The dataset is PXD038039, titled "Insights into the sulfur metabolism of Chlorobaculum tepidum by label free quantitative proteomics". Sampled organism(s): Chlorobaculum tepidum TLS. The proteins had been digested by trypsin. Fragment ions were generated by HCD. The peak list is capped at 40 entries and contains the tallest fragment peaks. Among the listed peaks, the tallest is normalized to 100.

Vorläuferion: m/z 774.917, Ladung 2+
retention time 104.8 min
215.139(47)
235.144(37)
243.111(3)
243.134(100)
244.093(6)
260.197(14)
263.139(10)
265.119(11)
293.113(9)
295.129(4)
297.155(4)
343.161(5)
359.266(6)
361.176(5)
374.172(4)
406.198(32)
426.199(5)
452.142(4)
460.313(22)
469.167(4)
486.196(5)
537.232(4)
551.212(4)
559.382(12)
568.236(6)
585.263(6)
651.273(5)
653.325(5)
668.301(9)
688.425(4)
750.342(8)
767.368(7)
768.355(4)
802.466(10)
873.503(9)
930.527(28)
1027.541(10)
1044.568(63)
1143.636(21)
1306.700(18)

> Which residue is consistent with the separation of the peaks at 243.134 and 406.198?
The gap amounts to 163.064; the matching residue is tyrosine (Y) at residue mass 163.063.

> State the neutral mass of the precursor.
The m/z less the proton mass (1.00728), all multiplied by 2, is 1547.819 Da.

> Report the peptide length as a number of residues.
14 amino acid residues.

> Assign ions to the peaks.
y2 +LK 260.197, y3 +V 359.266, y4 +T 460.313, y5 +V 559.382, y6 +E 688.425, y7 +N 802.466, y8 +A 873.503, y9 +G 930.527, y10 +N 1044.568, y11 +V 1143.636, y12 +Y 1306.700, b2 +IE 243.134, b3 +Y 406.198, y10-NH3 1027.541, a2 215.139, internal YV-CO 235.144, internal NGA 243.111, internal NE 244.093, internal YV 263.139, internal EY-CO 265.119, internal EY 293.113, internal NEV 343.161

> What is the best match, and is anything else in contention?
IEYVNGANEVTVLK (99%)

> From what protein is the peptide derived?
Isocitrate dehydrogenase [NADP] (icd, Q8KFH5), residues 199 to 212.